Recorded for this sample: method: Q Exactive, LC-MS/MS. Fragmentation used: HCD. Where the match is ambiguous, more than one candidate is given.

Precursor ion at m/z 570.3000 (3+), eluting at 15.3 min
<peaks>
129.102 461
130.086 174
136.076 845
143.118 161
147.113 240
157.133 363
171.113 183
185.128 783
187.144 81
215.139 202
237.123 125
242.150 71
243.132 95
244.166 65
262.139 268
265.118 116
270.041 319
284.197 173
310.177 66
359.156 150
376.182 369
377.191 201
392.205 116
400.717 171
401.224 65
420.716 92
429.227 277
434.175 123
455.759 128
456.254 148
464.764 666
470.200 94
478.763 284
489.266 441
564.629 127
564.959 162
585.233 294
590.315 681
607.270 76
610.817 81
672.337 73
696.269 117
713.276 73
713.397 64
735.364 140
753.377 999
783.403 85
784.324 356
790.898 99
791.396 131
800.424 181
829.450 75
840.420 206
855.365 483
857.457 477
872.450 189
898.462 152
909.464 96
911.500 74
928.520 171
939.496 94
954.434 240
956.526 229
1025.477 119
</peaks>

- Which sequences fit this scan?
  KLRTEGDGVYTLNDK
Conf.: 99%

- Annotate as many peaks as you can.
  {"y1-H2O": 129.10, "y1-NH3": 130.09, "Y immonium": 136.08, "y1": 147.11, "int(TL-CO)": 187.14, "int(TL)": 215.14, "int(YT-CO)": 237.12, "y2": 262.14, "int(YT)": 265.12, "y3-NH3": 359.16, "y3": 376.18, "y6 2+": 377.19, "b7-NH3 2+": 392.21, "b7 2+": 400.72, "b8-NH3 2+": 420.72, "b8 2+": 429.23, "b9 2+": 478.76, "y4": 489.27, "precursor-NH3 3+": 564.63, "precursor-NH3 3+ isotope": 564.96, "y5": 590.32, "b11 2+": 610.82, "y6-H2O": 735.36, "y6": 753.38, "b7-NH3": 783.40, "y14 2+": 790.90, "y14 2+ isotope": 791.40, "b7": 800.42, "b8-NH3": 840.42, "y8": 909.46, "b9-NH3": 939.50}